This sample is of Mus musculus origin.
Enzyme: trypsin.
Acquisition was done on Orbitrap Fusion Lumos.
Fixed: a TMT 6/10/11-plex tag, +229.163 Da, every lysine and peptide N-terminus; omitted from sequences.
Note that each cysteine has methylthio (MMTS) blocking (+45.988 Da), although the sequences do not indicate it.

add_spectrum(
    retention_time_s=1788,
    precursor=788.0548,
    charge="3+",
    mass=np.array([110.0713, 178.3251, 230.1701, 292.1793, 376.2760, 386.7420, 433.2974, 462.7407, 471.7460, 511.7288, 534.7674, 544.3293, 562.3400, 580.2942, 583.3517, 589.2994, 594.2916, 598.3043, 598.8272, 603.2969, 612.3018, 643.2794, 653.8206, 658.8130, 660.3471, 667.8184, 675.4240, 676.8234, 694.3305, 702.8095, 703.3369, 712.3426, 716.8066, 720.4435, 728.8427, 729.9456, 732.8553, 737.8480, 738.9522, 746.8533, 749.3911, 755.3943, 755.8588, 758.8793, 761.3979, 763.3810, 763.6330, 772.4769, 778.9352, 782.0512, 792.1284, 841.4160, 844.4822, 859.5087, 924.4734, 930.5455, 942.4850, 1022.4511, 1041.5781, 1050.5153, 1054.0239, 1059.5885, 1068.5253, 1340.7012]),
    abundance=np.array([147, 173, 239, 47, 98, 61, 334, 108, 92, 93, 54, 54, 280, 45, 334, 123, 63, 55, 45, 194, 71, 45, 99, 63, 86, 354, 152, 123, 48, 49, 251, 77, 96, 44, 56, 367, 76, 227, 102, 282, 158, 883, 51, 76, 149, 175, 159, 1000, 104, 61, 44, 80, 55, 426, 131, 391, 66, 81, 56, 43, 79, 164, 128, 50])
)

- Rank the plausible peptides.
  ARGS(ph)PEDGSHEASPLEGK
Conf.: 99%

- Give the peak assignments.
  376.28 y_1, 433.30 y_2, 562.34 y_3, 675.42 y_4, 772.48 y_5, 386.74 y_5^2+, 859.51 y_6, 930.55 y_7, 1059.59 y_8, 598.83 y_9^2+, 1340.70 y_11, 841.42 y_14^2+, 1022.45 b_7, 511.73 b_7^2+, 716.81 b_11^2+, 544.33 y_3-18, 1041.58 y_8-18, 583.35 b_4-98, 292.18 b_4-98^2+, 924.47 b_7-98, 462.74 b_7-98^2+, 1068.53 b_9-98, 534.77 b_9-98^2+, 603.30 b_10-98^2+, 643.28 b_10-18^2+, 667.82 b_11-98^2+, 703.34 b_12-98^2+, 746.85 b_13-98^2+, 755.39 precursor-98^3+, 782.05 precursor-18^3+, 110.07 imm(H), 230.17 whole tag

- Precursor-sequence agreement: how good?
  A theoretical m/z of 788.0529 puts the error at +2.5 ppm.